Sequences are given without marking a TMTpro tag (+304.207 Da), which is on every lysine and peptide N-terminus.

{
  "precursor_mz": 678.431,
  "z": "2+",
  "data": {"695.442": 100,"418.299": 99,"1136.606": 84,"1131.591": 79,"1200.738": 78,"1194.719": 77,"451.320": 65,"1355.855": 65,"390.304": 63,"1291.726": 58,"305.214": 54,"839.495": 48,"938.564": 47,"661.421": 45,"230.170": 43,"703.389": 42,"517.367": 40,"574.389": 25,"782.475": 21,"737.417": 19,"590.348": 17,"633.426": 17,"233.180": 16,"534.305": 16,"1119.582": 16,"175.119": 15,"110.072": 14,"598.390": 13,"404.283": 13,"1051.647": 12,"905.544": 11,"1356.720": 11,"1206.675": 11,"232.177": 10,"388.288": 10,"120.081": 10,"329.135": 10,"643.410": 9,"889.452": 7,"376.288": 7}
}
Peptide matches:
- IVGSPFK | high, 99%
PTMs: only the fixed ones
Monoisotopic mass: 1354.8470 Da
Explained intensity: 52%
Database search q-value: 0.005
Measured neutral mass: 1354.847 Da
Labelled peaks: 451.320 (y1), 598.390 (y2), 695.442 (y3), 782.475 (y4), 839.495 (y5), 938.564 (y6), 418.299 (b1), 517.367 (b2), 574.389 (b3), 661.421 (b4), 905.544 (b6), 643.410 (b4-H2O), 390.304 (a1), 633.426 (a4), 1355.855 (parent), 120.081 (immonium F), 305.214 (tag ion)

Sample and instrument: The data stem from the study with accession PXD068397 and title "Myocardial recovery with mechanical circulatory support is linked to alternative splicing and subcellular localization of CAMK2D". Sampled organism(s): Homo sapiens. enzyme=trypsin. Run on Q Exactive HF-X. Fragment peaks have been charge-reduced to 1+ wherever their charge could be determined.